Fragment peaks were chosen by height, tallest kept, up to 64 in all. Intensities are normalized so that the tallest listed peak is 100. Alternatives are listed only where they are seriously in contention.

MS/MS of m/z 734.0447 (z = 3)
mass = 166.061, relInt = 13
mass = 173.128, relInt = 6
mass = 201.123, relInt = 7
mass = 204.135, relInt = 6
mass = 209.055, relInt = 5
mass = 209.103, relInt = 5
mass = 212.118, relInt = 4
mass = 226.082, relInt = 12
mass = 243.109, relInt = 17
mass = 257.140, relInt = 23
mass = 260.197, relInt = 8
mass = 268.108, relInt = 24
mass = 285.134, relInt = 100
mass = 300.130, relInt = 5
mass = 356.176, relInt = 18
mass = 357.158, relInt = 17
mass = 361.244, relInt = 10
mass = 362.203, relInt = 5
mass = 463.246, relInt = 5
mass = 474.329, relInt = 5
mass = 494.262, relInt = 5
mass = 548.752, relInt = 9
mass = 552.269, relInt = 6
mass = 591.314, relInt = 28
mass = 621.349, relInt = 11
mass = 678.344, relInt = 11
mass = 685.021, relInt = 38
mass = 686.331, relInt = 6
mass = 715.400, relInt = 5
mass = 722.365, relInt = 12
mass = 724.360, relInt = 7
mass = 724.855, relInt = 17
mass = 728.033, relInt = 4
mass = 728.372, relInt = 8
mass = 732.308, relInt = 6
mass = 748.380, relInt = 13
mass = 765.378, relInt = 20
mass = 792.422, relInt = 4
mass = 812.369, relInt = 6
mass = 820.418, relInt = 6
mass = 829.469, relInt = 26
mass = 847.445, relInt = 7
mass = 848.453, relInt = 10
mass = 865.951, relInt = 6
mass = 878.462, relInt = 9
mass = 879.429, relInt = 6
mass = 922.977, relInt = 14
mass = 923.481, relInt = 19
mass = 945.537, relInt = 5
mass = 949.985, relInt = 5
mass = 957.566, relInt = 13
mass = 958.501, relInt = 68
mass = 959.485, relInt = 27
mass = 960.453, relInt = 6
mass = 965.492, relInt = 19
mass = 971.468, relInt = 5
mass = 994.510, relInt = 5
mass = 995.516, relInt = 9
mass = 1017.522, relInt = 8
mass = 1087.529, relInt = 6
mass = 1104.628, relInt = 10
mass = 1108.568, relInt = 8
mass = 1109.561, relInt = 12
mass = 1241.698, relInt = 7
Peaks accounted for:
ion	m/z
int(HA)	209.103
a(2)	257.140
y(2)	260.197
b(2)	285.134
b(3)	356.176
y(3)	361.244
y(4)	474.329
b(9)++	548.752
y(10)++	621.349
y(17)+++	685.021
b(11)++	686.331
prec-H2O+++	728.033
prec-NH3+++	728.372
b(6)	732.308
y(13)++	792.422
y(7)	829.469
y(14)++	865.951
y(15)++	922.977
y(15)++ isotope	923.481
y(16)-NH3++	949.985
y(8)	957.566
y(16)++	958.501
y(9)	1104.628
y(10)	1241.698
Likeliest peptide: FHANFDVQHFKPEEITIK, confident, 99%
Elemental formula: C103H150N26O28
Share of listed intensity explained: 51%
Cleavages seen: 13 of 17
From protein: SHSP domain-containing protein (PSYICH_LOCUS5132, A0A9P0GBV1)
Measured neutral mass: 2199.112 Da
Residues the ladder does not order: V7-Q8, P12-E14, I17-K18
Looks chimeric with: C[Carbamidomethyl]PVNFVGEVTGTGK [z=2] - y(2) 204.135, b(3) 357.158, y(4) 362.203, y(8) 748.380, y(11) 1108.568

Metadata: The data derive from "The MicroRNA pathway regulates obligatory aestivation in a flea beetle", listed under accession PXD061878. Sample origin: Psylliodes chrysocephalus. Peptides were generated by digestion with trypsin. The instrument was Q Exactive, and the fragmentation method was HCD.